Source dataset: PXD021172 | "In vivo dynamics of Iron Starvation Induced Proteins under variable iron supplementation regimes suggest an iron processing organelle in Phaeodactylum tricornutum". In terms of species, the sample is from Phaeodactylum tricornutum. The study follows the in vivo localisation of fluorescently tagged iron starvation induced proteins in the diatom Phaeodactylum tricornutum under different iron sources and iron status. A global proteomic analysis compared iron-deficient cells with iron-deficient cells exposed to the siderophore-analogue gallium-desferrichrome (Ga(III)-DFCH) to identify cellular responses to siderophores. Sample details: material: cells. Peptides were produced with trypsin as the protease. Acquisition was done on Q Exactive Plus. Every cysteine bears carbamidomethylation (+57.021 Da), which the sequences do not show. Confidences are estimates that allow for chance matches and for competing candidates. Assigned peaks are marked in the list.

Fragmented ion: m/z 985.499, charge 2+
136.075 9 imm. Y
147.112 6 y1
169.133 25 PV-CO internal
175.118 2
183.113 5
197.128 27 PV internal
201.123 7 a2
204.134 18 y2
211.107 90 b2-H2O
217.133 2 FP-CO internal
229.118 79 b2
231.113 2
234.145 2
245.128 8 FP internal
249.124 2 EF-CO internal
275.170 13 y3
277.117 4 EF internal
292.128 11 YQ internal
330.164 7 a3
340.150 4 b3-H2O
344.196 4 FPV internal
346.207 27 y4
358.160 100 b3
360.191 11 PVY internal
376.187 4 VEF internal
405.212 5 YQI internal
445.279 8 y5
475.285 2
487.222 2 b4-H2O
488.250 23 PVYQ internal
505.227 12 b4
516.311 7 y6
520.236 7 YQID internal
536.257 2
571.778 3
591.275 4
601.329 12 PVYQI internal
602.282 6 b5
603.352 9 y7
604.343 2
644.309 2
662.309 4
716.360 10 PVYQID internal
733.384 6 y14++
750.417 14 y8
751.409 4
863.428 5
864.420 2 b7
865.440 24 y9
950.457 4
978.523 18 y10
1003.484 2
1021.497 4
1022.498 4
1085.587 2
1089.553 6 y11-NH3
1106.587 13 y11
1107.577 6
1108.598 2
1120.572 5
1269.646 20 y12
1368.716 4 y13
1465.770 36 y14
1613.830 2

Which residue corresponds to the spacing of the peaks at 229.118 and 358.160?
The match is glutamate (E): gap 129.042, residue mass 129.043.

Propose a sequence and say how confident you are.
[+42.0106]-SVEFPVYQIDFSAVAAGK (very high)

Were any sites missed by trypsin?
There are none.

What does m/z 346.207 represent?
The ion at m/z 346.207 is y4, corresponding to the last 4 residues (AAGK), charge 1+.

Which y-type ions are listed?
y1, y2, y3, y4, y5, y6, y7, y8, y9, y10, y11, y12, y13 and y14.